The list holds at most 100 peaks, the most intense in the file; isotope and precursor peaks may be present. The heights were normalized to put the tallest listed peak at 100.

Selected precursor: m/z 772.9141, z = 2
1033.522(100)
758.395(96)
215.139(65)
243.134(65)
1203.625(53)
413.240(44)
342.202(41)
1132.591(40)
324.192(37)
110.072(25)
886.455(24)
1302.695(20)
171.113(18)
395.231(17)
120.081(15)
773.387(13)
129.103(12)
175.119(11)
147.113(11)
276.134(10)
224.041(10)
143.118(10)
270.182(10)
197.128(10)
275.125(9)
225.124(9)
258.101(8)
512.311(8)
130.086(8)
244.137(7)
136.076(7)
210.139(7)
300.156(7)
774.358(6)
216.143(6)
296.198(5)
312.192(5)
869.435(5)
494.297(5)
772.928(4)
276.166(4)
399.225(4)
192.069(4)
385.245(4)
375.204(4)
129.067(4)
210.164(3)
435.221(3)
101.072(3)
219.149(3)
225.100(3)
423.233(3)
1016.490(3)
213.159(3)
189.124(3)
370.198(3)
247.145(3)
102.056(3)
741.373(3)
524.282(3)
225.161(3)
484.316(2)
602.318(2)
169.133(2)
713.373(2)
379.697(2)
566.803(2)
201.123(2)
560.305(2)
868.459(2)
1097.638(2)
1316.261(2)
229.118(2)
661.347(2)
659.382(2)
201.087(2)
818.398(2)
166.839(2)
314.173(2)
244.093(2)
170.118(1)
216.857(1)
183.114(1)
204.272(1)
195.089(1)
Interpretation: EIVAVFQPHTFTR, 99%
Molecular formula: C72H109N19O19
Calculated monoisotopic mass: 1543.8147 Da
Error: -0.7 ppm
Cleavages seen: 11 of 12
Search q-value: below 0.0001
Fragment assignments: 175.119 -> y1; 276.166 -> y2; 423.233 -> y3; 524.282 -> y4; 661.347 -> y5; 758.395 -> y6; 379.697 -> y6^2+; 886.455 -> y7; 1033.522 -> y8; 1132.591 -> y9; 566.803 -> y9^2+; 1203.625 -> y10; 602.318 -> y10^2+; 1302.695 -> y11; 243.134 -> b2; 342.202 -> b3; 413.240 -> b4; 512.311 -> b5; 659.382 -> b6; 741.373 -> y6-17; 869.435 -> y7-17; 435.221 -> y7-17^2+; 1016.490 -> y8-17; 225.124 -> b2-18; 324.192 -> b3-18; 395.231 -> b4-18; 494.297 -> b5-18; 102.056 -> a1; 215.139 -> a2; 385.245 -> a4; 484.316 -> a5; 143.118 -> int. VA-28; 171.113 -> int. VA; 213.159 -> int. IV; 219.149 -> int. VF-28; 247.145 -> int. VF; 270.182 -> int. VAV; 276.134 -> int. FQ; 375.204 -> int. VFQ; 101.072 -> immonium Q; 110.072 -> immonium H; 120.081 -> immonium F; 216.143 -> a2 M+1; 244.137 -> b2 M+1

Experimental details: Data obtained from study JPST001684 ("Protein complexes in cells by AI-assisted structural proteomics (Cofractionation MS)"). Sample source (organism): Bacillus subtilis subsp. subtilis str. 168. Conditions of this sample: strain: 168. Protein cleavage by trypsin. Measured on Q Exactive.